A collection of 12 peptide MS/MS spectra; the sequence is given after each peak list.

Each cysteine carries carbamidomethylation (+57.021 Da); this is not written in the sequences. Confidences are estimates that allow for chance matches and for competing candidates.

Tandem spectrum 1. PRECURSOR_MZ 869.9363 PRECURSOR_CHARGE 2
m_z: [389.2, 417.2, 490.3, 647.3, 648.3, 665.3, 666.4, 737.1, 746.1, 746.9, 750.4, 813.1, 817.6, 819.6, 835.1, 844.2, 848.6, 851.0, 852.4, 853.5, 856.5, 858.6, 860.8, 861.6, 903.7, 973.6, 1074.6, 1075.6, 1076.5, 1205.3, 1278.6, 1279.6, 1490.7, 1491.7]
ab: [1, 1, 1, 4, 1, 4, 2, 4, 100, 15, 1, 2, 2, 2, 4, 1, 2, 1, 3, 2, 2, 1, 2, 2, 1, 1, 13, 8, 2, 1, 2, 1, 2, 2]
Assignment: TFPDGFPNLFIEDVK (fairly high, 90%)
Molecular formula: C83H119N17O24 | Monoisotopic mass: 1737.8614 Da | Mass error: -1.9 ppm | Backbone bonds with an ion: 3 of 14 | Source protein: Ribose-phosphate pyrophosphokinase 3, mitochondrial (CGI_10023797, K1Q645)
Peaks accounted for: 647.3: b6-H2O, 648.3: b6-H2O iso1, 665.3: b6, 666.4: b6 iso1, 737.1: y13-H2O 2+, 746.1: y13 2+, 750.4: y6, 1074.6: y9, 1075.6: y9 iso1, 1490.7: y13, 1491.7: y13 iso1

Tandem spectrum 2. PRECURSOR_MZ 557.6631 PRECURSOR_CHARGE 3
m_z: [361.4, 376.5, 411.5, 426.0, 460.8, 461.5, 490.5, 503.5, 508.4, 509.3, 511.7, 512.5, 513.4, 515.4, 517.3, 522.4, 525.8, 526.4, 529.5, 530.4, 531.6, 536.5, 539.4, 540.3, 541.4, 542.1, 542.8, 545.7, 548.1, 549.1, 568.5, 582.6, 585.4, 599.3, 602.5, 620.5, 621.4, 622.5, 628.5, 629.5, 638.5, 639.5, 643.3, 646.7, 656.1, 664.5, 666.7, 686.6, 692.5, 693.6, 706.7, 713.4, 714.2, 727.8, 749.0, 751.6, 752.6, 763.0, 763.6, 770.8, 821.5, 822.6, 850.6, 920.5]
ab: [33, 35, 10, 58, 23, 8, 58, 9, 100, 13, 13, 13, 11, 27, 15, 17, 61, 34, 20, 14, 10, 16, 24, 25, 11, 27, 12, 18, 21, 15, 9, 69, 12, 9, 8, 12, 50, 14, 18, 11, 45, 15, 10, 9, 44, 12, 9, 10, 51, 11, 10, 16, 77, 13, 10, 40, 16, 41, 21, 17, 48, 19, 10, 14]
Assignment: DKAPLILVEALFDVK (high, 99%)
Molecular formula: C79H131N17O22 | Monoisotopic mass: 1669.9655 Da | Mass error: +1.2 ppm | Backbone bonds with an ion: 9 of 14
Peaks accounted for: 361.4: y3, 376.5: b7 2+, 411.5: y7 2+, 426.0: b8 2+, 460.8: y8 2+, 490.5: b9 2+, 508.4: y4, 509.3: y4 iso1, 525.8: b10 2+, 582.6: b11 2+, 621.4: y5, 622.5: y5 iso1, 638.5: b6, 639.5: b6 iso1, 656.1: b12 2+, 692.5: y6, 693.6: y6 iso1, 713.4: b13 2+, 751.6: b7, 752.6: b7 iso1, 763.0: b14 2+, 821.5: y7, 822.6: y7 iso1, 850.6: b8, 920.5: y8

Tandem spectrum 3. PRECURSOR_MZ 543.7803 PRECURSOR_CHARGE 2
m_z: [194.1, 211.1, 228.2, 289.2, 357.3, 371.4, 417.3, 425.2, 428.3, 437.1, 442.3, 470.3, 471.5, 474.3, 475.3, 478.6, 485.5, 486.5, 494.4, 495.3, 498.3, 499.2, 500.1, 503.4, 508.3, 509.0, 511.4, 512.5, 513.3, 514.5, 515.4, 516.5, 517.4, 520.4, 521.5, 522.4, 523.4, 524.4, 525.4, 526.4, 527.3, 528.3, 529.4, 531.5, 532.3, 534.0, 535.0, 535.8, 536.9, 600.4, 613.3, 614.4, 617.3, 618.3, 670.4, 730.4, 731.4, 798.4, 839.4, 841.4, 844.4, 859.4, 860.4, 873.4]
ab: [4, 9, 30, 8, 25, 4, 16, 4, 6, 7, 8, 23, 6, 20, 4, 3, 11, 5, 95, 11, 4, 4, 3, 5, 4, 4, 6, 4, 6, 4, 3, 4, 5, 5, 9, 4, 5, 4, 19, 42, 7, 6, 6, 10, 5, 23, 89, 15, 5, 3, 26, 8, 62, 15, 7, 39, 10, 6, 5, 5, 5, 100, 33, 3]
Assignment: VQEIAEQNR (high, 99%)
Molecular formula: C44H75N15O17 | Monoisotopic mass: 1085.5465 Da | Mass error: -0.4 ppm | Backbone bonds with an ion: 6 of 8
Peaks accounted for: 211.1: b2-NH3, 228.2: b2, 289.2: y2, 357.3: b3, 417.3: y3, 442.3: a4, 470.3: b4, 485.5: y8-H2O 2+, 494.4: y8 2+, 513.3: a5, 523.4: b5-H2O, 535.0: precursor-H2O 2+, 617.3: y5, 618.3: y5 iso1, 670.4: b6, 730.4: y6, 731.4: y6 iso1, 798.4: b7, 841.4: y7-H2O, 859.4: y7, 860.4: y7 iso1

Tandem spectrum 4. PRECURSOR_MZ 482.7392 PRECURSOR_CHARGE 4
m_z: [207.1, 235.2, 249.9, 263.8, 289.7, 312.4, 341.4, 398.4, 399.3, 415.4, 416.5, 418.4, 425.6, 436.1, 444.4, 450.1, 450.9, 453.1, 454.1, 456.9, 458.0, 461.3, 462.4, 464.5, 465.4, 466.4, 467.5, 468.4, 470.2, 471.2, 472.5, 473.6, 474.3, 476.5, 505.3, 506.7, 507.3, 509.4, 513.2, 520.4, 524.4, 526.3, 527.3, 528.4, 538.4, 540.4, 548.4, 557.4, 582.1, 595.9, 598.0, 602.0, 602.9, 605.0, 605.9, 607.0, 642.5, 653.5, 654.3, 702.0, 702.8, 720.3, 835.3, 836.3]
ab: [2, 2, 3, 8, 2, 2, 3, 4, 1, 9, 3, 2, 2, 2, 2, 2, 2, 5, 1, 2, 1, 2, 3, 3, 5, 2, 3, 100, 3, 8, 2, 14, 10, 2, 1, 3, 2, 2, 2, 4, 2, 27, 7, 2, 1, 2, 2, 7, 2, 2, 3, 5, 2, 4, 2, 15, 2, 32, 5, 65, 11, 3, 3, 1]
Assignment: KPQTAPPSQGAHQQHCR (fairly high, 90%)
Molecular formula: C79H126N30O25S | Monoisotopic mass: 1926.9231 Da | Mass error: +2.4 ppm | Backbone bonds with an ion: 3 of 16
Peaks accounted for: 468.4: b9 2+ or y12 3+, 526.3: b5, 527.3: b5 iso1, 605.0: y10 2+, 653.5: y11 2+, 702.0: y12 2+

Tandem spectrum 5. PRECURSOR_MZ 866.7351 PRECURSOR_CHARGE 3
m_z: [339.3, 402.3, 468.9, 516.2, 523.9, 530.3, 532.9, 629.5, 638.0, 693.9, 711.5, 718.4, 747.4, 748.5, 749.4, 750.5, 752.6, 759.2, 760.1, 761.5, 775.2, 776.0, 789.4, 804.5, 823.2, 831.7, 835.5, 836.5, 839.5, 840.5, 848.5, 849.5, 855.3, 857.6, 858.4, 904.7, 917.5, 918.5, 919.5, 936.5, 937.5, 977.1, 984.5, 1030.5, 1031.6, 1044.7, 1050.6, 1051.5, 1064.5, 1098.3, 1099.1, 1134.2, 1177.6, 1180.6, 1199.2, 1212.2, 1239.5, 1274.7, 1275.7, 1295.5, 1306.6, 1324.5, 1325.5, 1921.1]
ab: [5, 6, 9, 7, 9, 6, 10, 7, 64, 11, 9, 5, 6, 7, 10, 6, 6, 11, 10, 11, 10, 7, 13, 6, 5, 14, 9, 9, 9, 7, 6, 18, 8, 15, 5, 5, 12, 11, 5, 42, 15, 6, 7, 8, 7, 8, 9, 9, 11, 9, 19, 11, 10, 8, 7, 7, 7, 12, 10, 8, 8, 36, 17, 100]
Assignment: CSVAEIDSEEGFPIQPSQIGFCK (fairly high, 90%)
Molecular formula: C112H172N28O39S2 | Monoisotopic mass: 2597.1778 Da | Mass error: +2.2 ppm | Backbone bonds with an ion: 8 of 22 | Source protein: Beta-arrestin-1 (CGI_10017761, K1QR59)
Peaks accounted for: 468.9: y8 2+, 532.9: y9 2+, 638.0: y11 2+, 711.5: y12 2+ or b13 2+, 747.4: a7, 775.2: b7, 804.5: y14 2+, 831.7: b15 2+, 839.5: y7, 936.5: y8, 937.5: y8 iso1, 1044.7: b19 2+, 1064.5: y9, 1177.6: y10, 1274.7: y11, 1275.7: y11 iso1, 1306.6: b12-H2O, 1324.5: b12, 1325.5: b12 iso1

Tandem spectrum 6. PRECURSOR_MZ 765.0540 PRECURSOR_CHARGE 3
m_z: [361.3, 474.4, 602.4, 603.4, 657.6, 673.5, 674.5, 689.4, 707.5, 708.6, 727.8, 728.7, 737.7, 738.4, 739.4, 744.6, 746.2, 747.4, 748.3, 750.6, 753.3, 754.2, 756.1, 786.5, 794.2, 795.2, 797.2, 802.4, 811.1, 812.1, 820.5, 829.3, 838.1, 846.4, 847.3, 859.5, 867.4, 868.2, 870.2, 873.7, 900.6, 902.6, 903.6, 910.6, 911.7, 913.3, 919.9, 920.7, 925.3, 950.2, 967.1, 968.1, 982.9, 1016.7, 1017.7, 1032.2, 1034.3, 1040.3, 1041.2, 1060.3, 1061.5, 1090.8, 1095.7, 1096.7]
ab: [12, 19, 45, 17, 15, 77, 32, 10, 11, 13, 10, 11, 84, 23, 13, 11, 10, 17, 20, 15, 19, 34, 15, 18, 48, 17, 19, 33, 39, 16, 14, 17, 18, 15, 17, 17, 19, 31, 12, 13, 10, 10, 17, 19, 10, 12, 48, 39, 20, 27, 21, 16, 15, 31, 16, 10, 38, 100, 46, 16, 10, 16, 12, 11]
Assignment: LTDDDFLGKVECNLAQIVSR (high, 99%)
Molecular formula: C98H161N27O34S | Monoisotopic mass: 2292.1420 Da | Mass error: -0.8 ppm | Backbone bonds with an ion: 14 of 19
Peaks accounted for: 361.3: y3, 474.4: y4, 602.4: y5, 603.4: y5 iso1, 673.5: y6, 674.5: y6 iso1, 689.4: b6-H2O, 707.5: b6, 737.7: y13 2+, 754.2: b13 2+, 786.5: y7, 794.2: y14 2+, 811.1: b14 2+, 820.5: b7, 846.4: b15 2+, 859.5: b8-H2O, 900.6: y8, 910.6: b16 2+, 925.3: y16 2+, 967.1: b17 2+, 982.9: y17 2+, 1016.7: b18 2+, 1040.3: y18 2+, 1060.3: b19 2+, 1090.8: y19 2+

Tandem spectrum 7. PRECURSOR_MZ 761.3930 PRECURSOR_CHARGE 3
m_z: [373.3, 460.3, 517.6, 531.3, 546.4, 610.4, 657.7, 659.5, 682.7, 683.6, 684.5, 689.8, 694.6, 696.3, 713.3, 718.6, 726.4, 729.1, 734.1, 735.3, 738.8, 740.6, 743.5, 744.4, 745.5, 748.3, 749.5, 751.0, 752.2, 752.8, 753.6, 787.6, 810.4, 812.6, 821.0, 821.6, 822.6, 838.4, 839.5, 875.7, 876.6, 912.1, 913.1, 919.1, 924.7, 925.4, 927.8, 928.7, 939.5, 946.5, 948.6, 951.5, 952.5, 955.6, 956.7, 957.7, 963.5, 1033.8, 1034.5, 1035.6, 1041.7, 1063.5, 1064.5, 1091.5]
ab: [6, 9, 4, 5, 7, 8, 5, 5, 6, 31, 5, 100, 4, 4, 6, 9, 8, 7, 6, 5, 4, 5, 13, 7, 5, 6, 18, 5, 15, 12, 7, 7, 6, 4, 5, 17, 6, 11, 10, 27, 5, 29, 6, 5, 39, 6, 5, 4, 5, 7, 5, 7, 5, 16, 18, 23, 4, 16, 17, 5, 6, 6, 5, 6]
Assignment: TVAVGPNPDLVQGPMFQASPTR (fairly high, 90%)
Molecular formula: C100H160N28O31S | Monoisotopic mass: 2281.1525 Da | Mass error: +2.0 ppm | Backbone bonds with an ion: 8 of 21
Peaks accounted for: 373.3: y3, 460.3: y4, 531.3: y5, 610.4: y11 2+, 659.5: y6, 912.1: b18 2+, 955.6: b19 2+, 956.7: y18 2+, 1034.5: y9, 1035.6: y9 iso1, 1041.7: y20 2+, 1063.5: b11, 1064.5: b11 iso1

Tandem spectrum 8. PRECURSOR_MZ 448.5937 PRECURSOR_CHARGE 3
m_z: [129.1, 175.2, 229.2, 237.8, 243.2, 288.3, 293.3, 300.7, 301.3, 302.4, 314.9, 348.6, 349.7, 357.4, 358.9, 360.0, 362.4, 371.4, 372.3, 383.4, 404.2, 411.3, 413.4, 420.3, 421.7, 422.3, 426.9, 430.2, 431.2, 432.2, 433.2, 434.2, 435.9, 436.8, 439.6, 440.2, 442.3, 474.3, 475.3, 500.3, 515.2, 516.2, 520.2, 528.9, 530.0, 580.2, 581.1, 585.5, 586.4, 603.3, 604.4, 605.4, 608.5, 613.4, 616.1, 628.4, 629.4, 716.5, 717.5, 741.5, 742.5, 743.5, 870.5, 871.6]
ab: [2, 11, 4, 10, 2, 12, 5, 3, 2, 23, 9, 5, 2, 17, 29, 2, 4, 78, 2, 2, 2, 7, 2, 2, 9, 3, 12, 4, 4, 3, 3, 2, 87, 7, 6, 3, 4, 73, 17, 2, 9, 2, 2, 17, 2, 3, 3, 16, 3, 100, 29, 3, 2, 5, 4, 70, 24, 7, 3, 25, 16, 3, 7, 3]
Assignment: (+42.01)-MGNVALIETLLK (fairly high, 90%)
Molecular formula: C60H106N14O18S | Monoisotopic mass: 1342.7530 Da | Mass error: +4.6 ppm | Backbone bonds with an ion: 4 of 11
Peaks accounted for: 129.1: y1-H2O, 237.8: y4 2+, 302.4: y5 2+, 314.9: b6 2+, 358.9: y6 2+, 371.4: b7 2+, 426.9: b8-H2O 2+, 435.9: b8 2+, 474.3: y4, 475.3: y4 iso1, 515.2: b5, 516.2: b5 iso1, 585.5: y5-H2O, 586.4: y5-H2O iso1, 603.3: y5, 604.4: y5 iso1, 628.4: b6, 629.4: b6 iso1, 716.5: y6, 717.5: y6 iso1, 741.5: b7, 870.5: b8, 871.6: b8 iso1

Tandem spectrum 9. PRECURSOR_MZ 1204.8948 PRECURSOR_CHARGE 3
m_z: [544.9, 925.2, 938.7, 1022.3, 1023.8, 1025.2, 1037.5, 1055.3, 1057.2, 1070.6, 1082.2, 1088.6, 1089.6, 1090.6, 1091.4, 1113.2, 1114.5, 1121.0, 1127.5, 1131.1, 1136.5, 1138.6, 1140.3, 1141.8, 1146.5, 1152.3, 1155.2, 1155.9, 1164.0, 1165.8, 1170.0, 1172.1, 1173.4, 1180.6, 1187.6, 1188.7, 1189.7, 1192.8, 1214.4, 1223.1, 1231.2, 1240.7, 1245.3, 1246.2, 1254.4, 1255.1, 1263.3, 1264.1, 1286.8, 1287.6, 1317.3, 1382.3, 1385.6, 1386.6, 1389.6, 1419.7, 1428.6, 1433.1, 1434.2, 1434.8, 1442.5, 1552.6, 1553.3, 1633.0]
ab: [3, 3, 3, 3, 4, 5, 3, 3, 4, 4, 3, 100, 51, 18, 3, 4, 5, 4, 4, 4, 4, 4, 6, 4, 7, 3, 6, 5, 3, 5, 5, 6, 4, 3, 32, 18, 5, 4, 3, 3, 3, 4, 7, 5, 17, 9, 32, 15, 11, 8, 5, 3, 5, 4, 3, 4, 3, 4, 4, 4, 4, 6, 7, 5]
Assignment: FSNCPNM(+15.99)LFYVDKMEATDFVVPTASDNSGLVK (fairly high, 85%)
Molecular formula: C159H242N38O52S3 | Monoisotopic mass: 3611.6622 Da | Mass error: +0.1 ppm | Backbone bonds with an ion: 7 of 31 | Source protein: Sushi, von Willebrand factor type A, EGF and pentraxin domain-containing protein 1 (A0A8W8JQB4)
Peaks accounted for: 1055.3: y20 2+, 1070.6: y11-H2O, 1088.6: y11, 1089.6: y11 iso1, 1127.5: b9, 1164.0: b19 2+, 1187.6: y12, 1188.7: y12 iso1, 1254.4: b21-H2O 2+, 1263.3: b21 2+, 1286.8: y13, 1287.6: y13 iso1, 1317.3: y24 2+, 1389.6: b11

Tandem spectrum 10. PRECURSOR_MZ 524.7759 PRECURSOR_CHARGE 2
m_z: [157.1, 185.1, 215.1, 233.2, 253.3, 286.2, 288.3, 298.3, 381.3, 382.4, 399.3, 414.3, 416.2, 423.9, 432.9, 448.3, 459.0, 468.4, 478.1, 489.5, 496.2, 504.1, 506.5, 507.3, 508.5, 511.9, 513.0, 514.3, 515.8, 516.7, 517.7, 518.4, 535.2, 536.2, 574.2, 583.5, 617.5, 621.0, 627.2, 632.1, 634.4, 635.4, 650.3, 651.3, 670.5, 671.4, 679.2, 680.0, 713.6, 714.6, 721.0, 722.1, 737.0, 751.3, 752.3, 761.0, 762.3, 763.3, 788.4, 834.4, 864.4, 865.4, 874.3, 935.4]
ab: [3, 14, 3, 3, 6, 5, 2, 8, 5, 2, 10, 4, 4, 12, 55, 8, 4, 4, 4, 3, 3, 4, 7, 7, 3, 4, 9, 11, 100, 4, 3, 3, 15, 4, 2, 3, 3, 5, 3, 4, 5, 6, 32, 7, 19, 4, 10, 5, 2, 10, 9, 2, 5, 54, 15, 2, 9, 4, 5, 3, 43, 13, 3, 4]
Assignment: LALTDSCLR (high, 99%)
Molecular formula: C43H77N13O15S | Monoisotopic mass: 1047.5383 Da | Mass error: -1.0 ppm | Backbone bonds with an ion: 8 of 8
Peaks accounted for: 185.1: b2, 288.3: y2, 298.3: b3, 399.3: b4, 423.9: y7-H2O 2+, 432.9: y7 2+, 448.3: y3, 496.2: b5-H2O, 514.3: b5, 515.8: precursor-H2O 2+, 535.2: y4, 536.2: y4 iso1, 650.3: y5, 651.3: y5 iso1, 751.3: y6, 752.3: y6 iso1, 864.4: y7, 865.4: y7 iso1, 874.3: b8, 935.4: y8

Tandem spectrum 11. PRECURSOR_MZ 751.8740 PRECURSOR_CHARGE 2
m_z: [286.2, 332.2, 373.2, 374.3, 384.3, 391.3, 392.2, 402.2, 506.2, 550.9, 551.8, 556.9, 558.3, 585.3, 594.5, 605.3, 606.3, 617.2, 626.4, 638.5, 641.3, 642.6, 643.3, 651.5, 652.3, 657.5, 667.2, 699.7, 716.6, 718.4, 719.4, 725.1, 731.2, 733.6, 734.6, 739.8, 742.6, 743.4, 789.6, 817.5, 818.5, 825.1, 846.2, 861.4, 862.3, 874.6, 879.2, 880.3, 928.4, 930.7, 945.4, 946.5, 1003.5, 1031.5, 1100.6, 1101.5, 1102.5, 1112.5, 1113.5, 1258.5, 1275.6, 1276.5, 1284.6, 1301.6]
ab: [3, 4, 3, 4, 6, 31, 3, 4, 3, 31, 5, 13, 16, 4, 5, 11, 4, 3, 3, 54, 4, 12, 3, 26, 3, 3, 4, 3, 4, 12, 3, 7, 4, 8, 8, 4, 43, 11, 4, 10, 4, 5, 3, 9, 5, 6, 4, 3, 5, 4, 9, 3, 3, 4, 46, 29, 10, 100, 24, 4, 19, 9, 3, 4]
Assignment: NLYPDQDVPNSLK (fairly high, 90%)
Molecular formula: C66H103N17O23 | Monoisotopic mass: 1501.7413 Da | Mass error: -5.2 ppm | Backbone bonds with an ion: 5 of 12
Peaks accounted for: 373.2: b3-H2O, 391.3: b3, 392.2: b3 iso1, 556.9: y10 2+, 558.3: y5, 585.3: b5-H2O, 638.5: y11 2+, 657.5: y6, 731.2: b6, 742.6: precursor-H2O 2+, 928.4: b8-NH3, 945.4: b8, 946.5: b8 iso1, 1112.5: y10, 1113.5: y10 iso1, 1258.5: y11-NH3, 1275.6: y11, 1276.5: y11 iso1

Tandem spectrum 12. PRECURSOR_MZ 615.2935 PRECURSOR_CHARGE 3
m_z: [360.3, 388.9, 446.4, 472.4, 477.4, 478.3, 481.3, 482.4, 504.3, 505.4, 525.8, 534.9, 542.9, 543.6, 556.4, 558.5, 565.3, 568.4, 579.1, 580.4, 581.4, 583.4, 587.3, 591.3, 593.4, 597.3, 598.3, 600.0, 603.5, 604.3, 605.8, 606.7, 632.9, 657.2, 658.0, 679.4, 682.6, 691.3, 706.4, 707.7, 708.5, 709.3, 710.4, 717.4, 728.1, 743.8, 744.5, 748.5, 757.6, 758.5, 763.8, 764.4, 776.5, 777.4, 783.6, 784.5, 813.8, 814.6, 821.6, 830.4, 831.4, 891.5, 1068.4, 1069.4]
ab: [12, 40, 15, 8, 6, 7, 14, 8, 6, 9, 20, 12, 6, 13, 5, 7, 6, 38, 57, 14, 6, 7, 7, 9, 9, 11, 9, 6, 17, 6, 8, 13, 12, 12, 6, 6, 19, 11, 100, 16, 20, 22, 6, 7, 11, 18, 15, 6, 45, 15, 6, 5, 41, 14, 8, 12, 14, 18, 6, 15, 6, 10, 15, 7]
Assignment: CVFASGSPFDPVVYNGK (high, 99%)
Molecular formula: C84H122N20O25S | Monoisotopic mass: 1842.8611 Da | Mass error: -1.3 ppm | Backbone bonds with an ion: 8 of 16
Peaks accounted for: 388.9: y7 2+, 446.4: y8 2+, 477.4: b9 2+, 478.3: b4, 481.3: y4, 525.8: b10-H2O 2+, 534.9: b10 2+, 565.3: b5, 568.4: y10 2+, 580.4: y5, 581.4: y5 iso1, 583.4: b11 2+, 632.9: b12 2+, 679.4: y6, 682.6: b13 2+, 691.3: b7-H2O, 709.3: b7, 776.5: y7, 777.4: y7 iso1, 891.5: y8, 1068.4: b10, 1069.4: b10 iso1

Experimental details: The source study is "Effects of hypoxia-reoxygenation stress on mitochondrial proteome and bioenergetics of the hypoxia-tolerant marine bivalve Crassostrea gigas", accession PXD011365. Taxon: Magallana gigas. Proteolysis was carried out with trypsin. Expect fragment mass errors of up to 0.5 m/z.